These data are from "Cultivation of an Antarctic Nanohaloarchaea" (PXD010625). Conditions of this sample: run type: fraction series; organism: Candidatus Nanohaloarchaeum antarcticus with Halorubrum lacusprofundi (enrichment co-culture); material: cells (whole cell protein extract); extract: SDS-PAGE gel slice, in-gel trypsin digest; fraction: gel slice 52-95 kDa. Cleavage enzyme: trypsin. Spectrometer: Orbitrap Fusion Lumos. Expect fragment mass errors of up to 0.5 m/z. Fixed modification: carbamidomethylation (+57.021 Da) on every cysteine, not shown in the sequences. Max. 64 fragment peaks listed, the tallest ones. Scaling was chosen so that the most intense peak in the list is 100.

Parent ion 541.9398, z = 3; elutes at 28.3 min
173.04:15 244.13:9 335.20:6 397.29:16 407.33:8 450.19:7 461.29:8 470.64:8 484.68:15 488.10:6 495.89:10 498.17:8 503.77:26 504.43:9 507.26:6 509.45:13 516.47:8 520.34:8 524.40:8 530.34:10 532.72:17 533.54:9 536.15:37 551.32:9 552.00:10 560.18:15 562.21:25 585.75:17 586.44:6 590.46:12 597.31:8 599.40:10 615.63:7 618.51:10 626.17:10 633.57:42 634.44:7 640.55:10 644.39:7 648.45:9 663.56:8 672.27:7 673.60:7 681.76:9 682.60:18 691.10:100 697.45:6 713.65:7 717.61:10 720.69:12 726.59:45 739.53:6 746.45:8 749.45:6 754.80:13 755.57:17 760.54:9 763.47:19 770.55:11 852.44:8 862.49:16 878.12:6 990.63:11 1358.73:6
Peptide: DGADFQKVDKIMEK
Confidence: 99%
PTMs: none; Molecular formula: C70H114N18O24S; Theoretical neutral mass: 1622.7974 Da; Matched intensity: 50%; Precursor neutral mass: 1622.798 Da
Annotation:
173.04 → b2
244.13 → b3
407.33 → y3
461.29 → y11(3+)
484.68 → y12(3+)
495.89 → y8(2+)
503.77 → y13(3+)
520.34 → y4
536.15 → prec-H2O(3+)
560.18 → y9(2+)
633.57 → y10(2+)
648.45 → y5
691.10 → y11(2+)
717.61 → y12-H2O(2+)
726.59 → y12(2+)
739.53 → b13(2+)
754.80 → y13(2+)
763.47 → y6
862.49 → y7
990.63 → y8